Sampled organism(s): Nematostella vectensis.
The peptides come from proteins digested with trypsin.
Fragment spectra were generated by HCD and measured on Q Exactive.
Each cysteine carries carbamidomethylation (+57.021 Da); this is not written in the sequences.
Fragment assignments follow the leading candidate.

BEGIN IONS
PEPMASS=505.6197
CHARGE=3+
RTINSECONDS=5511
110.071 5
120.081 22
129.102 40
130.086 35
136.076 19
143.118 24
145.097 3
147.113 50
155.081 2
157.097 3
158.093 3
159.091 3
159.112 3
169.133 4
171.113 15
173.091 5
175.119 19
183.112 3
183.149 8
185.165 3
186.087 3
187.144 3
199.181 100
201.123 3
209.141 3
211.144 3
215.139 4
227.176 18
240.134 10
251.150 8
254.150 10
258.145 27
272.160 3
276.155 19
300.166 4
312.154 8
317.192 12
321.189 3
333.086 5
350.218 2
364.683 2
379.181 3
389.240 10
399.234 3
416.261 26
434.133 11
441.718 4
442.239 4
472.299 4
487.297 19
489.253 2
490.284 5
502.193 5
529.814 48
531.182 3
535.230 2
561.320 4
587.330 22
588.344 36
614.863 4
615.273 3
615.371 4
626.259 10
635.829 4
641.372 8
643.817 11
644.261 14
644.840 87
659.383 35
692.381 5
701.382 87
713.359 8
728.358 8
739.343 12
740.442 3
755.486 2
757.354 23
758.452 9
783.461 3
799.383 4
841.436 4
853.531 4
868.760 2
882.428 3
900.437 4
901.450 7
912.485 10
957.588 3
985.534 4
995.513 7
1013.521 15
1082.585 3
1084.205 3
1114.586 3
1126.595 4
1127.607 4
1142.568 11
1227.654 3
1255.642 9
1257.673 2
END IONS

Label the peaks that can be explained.
| m/z | ion |
|---|---|
| 147.113 | y1 |
| 276.155 | y2 |
| 389.240 | y3 |
| 490.284 | y4 |
| 561.320 | y5 |
| 472.299 | y8^2+ |
| 529.814 | y9^2+ |
| 587.330 | y10^2+ |
| 644.840 | y11^2+ |
| 701.382 | y12^2+ |
| 227.176 | b2 |
| 728.358 | b6 |
| 364.683 | b6^2+ |
| 841.436 | b7 |
| 129.102 | y1-18 |
| 130.086 | y1-17 |
| 258.145 | y2-18 |
| 272.160 | y5-18^2+ |
| 635.829 | y11-18^2+ |
| 692.381 | y12-18^2+ |
| 199.181 | a2 |
| 145.097 | internal AT-28 |
| 155.081 | internal AT-18 |
| 173.091 | internal AT |
| 187.144 | internal TL-28 |
| 215.139 | internal TL |

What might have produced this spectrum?
#1 ILDDDRIIATLEK: 99%